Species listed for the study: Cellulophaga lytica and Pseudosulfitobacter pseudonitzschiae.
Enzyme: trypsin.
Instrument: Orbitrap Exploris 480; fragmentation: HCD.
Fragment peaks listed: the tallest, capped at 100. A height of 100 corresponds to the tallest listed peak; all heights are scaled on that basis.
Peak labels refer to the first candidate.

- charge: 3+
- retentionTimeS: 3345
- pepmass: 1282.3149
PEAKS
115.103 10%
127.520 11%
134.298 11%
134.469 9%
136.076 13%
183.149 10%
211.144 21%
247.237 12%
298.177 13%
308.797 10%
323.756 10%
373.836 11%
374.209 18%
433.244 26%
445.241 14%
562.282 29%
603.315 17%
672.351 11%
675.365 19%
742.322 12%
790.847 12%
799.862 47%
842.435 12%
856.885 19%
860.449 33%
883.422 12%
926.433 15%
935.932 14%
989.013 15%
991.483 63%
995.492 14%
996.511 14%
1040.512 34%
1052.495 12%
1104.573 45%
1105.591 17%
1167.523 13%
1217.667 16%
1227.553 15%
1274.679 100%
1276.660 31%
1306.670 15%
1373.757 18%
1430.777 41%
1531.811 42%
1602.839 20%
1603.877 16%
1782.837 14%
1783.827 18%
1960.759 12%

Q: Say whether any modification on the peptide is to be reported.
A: No, nothing to report.

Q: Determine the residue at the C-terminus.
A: K, lysine.

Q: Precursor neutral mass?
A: Neutral mass: 3843.923 Da; formula: (m/z − 1.00728) × 3.

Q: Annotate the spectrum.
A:
mz,ion
433.24,y4
562.28,y5
675.37,y6
860.45,y8
991.48,y9
1104.57,y10
1217.67,y11
1274.68,y12
1373.76,y13
1430.78,y14
1531.81,y15
1602.84,y16
995.49,b9
1052.50,b10
1167.52,b11
799.86,b15^2
1782.84,b17
1040.51,b20^2
842.44,y8-18
790.85,b15-18^2
883.42,b17-17^2
926.43,b18-18^2
183.15,internal PL-28
211.14,internal PL
298.18,internal SPL
374.21,internal PLY
603.32,internal PLYATG
136.08,imm(Y)
1783.83,b17 13C

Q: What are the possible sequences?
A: IGYPNEHLAGDSTQDIASPLYATGVGLLMNAIETNAK - near certain, 99%

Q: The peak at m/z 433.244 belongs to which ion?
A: m/z 433.244, ion y4, the last 4 residues (TNAK), charge 1+.

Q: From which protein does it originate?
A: Cell division protein FtsA (ftsA, F0RDT6, Cellulophaga lytica), residues 353 to 389.